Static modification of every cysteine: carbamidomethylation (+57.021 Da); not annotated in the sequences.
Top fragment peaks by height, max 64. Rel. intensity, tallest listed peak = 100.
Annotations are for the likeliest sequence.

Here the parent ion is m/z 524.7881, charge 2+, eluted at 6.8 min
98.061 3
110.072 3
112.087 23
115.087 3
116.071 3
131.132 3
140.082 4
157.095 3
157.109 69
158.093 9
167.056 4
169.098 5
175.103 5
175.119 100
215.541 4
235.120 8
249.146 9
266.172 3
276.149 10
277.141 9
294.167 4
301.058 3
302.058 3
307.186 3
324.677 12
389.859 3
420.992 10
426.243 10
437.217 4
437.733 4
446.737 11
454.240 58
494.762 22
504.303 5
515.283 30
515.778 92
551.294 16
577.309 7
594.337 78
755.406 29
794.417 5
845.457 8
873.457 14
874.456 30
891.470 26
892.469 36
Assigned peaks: {"y1 +R": 175.12, "y4^2+ +PPQ": 249.15, "y5 +P": 594.34, "y7 +AE": 794.42, "y8 +P": 891.47, "b4": 454.24, "b5 +P": 551.29, "b5^2+": 276.15, "b6^2+ +P": 324.68, "b8 +PQ": 873.46, "y1-H2O": 157.11, "y1-NH3": 158.09, "y5-NH3": 577.31, "b3-H2O": 307.19, "b4-NH3": 437.22, "a4": 426.24, "precursor-H2O^2+": 515.28, "precursor-NH3^2+": 515.78, "int PA": 169.10, "immonium R-NH3": 112.09}
Proposed peptide: RPAEPPPQR with an M+1 precursor
Estimated confidence: likely
Precursor neutral mass: 1047.562 Da (M+1 peak)
Likely interfering peptide: RHPLPASDR, charge 2, m/z 524.79; its peaks: b2 294.17, b4 504.30, y7 755.41, b8 874.46, y8 892.47

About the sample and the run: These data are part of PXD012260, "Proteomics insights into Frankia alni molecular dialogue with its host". Biological source: Frankia alni ACN14a. Sample details: strain: ACN14a. Protein cleavage by trypsin. The experiment used Q Exactive as its mass spectrometer.